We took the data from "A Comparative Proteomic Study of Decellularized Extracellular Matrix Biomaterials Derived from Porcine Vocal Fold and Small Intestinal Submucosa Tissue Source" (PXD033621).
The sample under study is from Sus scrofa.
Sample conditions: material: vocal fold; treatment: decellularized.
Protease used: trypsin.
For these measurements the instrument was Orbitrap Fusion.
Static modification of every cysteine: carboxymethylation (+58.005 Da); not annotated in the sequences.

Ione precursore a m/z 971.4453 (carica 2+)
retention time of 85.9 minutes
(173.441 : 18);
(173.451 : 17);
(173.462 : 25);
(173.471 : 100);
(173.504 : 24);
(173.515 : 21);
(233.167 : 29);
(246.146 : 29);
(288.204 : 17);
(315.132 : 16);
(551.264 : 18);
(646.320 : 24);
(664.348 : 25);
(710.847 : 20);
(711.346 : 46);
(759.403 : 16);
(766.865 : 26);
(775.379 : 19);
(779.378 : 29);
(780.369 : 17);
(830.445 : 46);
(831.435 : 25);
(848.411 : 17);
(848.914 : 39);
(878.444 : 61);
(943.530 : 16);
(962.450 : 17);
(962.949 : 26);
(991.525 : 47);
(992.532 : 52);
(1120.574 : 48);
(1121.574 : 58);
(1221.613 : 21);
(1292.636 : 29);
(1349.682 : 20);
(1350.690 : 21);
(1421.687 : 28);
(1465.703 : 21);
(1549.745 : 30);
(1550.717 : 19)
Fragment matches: 288.204 y2 +LR, 646.320 y5 +NED, 759.403 y6 +L, 830.445 y7 +A, 943.530 y8 +I, 1221.613 y10 +DY, 1292.636 y11 +A, 1349.682 y12 +G, 315.132 b3 +QDA, 962.450 precursor-H2O++, 962.949 precursor-NH3++, 1350.690 y12 iso1
Top candidate: QDAYDGADYIALNEDLR
Confidence: low
Alternatives: QDAYDGADYLALNEDLR (low)
These differ only by I and L, which have the same mass.
Precursor neutral mass: 1940.876 Da